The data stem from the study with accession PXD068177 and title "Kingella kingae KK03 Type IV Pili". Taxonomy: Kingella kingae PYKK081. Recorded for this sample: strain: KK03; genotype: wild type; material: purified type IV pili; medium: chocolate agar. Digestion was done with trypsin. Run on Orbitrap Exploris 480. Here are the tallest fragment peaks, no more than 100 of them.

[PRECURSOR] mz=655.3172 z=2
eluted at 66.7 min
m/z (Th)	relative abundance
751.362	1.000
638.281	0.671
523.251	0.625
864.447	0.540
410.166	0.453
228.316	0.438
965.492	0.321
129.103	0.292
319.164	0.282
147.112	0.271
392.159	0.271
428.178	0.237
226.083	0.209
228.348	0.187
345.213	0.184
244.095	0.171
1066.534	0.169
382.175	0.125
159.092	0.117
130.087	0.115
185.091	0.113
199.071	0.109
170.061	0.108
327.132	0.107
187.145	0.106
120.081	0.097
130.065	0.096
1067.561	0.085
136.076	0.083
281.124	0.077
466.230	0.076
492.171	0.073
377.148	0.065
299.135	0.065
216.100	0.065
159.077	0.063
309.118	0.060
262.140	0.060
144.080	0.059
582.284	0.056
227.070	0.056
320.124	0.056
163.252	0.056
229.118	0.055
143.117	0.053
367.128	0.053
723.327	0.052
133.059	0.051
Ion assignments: imm(F) at 120.081, y1-H2O at 129.103, y1-NH3 at 130.087, y1 at 147.112, a2 at 216.100, b2-H2O at 226.083, b2-NH3 at 227.070, int(ID) at 229.118, b2 at 244.095, y2 at 262.140, y3 at 319.164, int(DGF) at 320.124, b3-H2O at 327.132, int(DGFG) at 377.148, b4-H2O at 428.178, y4 at 466.230, y5 at 523.251, y11-NH3(2+) at 582.284, y6 at 638.281, y7 at 751.362, y8 at 864.447, y9 at 965.492, y10 at 1066.534
Candidate: ENTTIIDGFGDK
Estimated probability: 0.99
Mods: none
Calculated mass: 1308.6198 Da
Explained intensity: 64%
Bonds covered: 10 of 11
Protein's organism: Kingella kingae
Order taken from the database: E1-N2